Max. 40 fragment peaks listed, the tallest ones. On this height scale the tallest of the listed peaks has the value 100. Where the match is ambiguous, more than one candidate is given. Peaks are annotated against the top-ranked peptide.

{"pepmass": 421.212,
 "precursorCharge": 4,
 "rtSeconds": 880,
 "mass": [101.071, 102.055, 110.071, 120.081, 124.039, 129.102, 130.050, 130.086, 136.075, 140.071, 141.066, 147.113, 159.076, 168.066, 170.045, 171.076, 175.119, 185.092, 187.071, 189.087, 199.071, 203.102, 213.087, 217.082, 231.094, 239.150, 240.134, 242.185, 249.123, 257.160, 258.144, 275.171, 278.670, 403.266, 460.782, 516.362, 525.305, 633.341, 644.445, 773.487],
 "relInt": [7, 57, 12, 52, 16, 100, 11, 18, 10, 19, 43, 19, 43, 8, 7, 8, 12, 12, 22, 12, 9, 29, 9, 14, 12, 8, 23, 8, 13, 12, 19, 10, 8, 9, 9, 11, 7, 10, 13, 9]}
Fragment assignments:
147.113  y1 +K
275.171  y2 +Q
403.266  y3 +K
644.445  y5 +KL
773.487  y6 +E
460.782  y7^2 +F
525.305  y8^2 +E
633.341  y10^2 +SE
187.071  b2 +GE
129.102  y1-H2O
130.086  y1-NH3
257.160  y2-H2O
258.144  y2-NH3
159.076  a2
101.071  immonium Q
102.055  immonium E
120.081  immonium F
Interpretation: GETESEEFEKLKQK
Conf.: almost certain, 99%
Could also be: nothing close
Modifications: none
Molecular formula: C72H116N18O28
Bonds covered: 9 of 13
Taxon: Homo sapiens
Neutral mass: 1680.819 Da

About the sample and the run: Origin (species): Homo sapiens. Recorded for this sample: material: fibroblast cells; treatment: interleukin 1-beta; extract: nuclear protein fraction; method: data-dependent LC-MS/MS, Q Exactive, label-free. The peptides come from proteins digested with trypsin. Fragmentation by HCD.